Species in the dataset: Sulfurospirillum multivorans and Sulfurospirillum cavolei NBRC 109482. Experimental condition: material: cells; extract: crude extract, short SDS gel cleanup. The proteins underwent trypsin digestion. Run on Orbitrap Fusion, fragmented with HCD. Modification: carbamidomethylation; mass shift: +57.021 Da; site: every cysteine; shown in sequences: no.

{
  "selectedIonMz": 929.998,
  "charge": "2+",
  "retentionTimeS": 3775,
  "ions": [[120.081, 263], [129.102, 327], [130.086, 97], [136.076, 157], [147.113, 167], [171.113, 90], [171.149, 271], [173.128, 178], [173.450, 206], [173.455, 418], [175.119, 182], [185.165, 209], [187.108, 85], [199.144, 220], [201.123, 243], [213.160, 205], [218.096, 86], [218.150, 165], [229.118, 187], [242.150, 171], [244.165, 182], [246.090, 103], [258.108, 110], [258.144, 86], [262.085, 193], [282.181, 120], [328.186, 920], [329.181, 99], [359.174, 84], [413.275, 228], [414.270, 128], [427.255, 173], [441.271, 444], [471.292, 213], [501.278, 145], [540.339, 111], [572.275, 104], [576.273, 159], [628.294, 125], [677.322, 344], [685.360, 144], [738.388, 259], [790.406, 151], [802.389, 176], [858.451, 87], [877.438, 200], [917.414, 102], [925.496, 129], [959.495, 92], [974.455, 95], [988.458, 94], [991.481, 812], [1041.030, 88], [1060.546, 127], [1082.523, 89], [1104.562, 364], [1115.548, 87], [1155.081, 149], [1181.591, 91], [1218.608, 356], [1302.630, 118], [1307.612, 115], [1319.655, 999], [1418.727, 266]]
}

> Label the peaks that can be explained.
{"175.119": "y1 +R", "576.273": "y5", "677.322": "y6 +T", "790.406": "y7 +I", "877.438": "y8 +S", "991.481": "y9 +N", "1104.562": "y10 +I", "1218.608": "y11 +N", "1319.655": "y12 +T", "1418.727": "y13 +V", "213.160": "b2 +IV", "328.186": "b3 +D", "441.271": "b4 +L", "540.339": "b5 +V", "974.455": "y9-17", "1302.630": "y12-17", "185.165": "a2", "413.275": "a4", "173.128": "int. VT-28", "201.123": "int. VT", "229.118": "int. DL", "329.181": "int. TNI", "427.255": "int. VDLV"}

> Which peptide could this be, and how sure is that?
IVDLVTNINSITSENAR
Assignment confidence: 0.99

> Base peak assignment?
The ion at m/z 1319.655 is y12, corresponding to the last 12 residues (TNINSITSENAR), charge 1+.

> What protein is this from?
Methyl-accepting chemotaxis protein (SMUL_0977, A0AA86AL62, Sulfurospirillum multivorans), residues 492 to 508; the same sequence is also encoded elsewhere (other genes: 1).

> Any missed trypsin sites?
The peptide contains none.